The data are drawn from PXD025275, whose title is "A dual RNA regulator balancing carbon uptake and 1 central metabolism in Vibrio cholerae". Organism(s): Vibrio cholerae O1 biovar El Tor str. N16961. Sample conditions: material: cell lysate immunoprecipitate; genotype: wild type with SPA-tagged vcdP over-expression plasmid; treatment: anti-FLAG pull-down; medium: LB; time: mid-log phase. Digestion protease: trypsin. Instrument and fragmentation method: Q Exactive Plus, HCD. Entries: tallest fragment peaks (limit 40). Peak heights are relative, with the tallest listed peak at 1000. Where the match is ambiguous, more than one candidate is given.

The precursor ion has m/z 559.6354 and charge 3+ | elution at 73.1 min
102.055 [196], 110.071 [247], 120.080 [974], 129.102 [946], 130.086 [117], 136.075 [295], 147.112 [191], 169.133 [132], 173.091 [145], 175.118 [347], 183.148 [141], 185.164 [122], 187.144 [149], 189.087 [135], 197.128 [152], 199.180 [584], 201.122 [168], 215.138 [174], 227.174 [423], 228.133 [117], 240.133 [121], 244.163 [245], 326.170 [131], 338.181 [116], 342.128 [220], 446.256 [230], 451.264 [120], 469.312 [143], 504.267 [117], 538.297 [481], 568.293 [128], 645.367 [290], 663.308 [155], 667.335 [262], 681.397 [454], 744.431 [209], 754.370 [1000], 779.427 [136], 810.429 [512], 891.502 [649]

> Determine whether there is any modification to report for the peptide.
No modification to report.

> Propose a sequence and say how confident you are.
{"KINLPDEISESIYR": "firm"}

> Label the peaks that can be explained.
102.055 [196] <immonium E>, 110.071 [247] <n/a>, 120.080 [974] <n/a>, 129.102 [946] <n/a>, 130.086 [117] <n/a>, 136.075 [295] <immonium Y>, 147.112 [191] <n/a>, 169.133 [132] <n/a>, 173.091 [145] <n/a>, 175.118 [347] <y1>, 183.148 [141] <n/a>, 185.164 [122] <n/a>, 187.144 [149] <n/a>, 189.087 [135] <n/a>, 197.128 [152] <n/a>, 199.180 [584] <n/a>, 201.122 [168] <n/a>, 215.138 [174] <n/a>, 227.174 [423] <n/a>, 228.133 [117] <n/a>, 240.133 [121] <n/a>, 244.163 [245] <n/a>, 326.170 [131] <int. LPD>, 338.181 [116] <y2>, 342.128 [220] <int. PDE>, 446.256 [230] <n/a>, 451.264 [120] <y3>, 469.312 [143] <b4>, 504.267 [117] <n/a>, 538.297 [481] <y4>, 568.293 [128] <n/a>, 645.367 [290] <n/a>, 663.308 [155] <n/a>, 667.335 [262] <y5>, 681.397 [454] <n/a>, 744.431 [209] <n/a>, 754.370 [1000] <y6>, 779.427 [136] <n/a>, 810.429 [512] <b7>, 891.502 [649] <n/a>

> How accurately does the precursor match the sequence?
m/z calculated: 559.6333. Resulting error: +3.7 ppm.

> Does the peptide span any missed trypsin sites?
The enzyme failed to cut after K1, giving a count of 1.

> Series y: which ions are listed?
y1, y2, y3, y4, y5 and y6.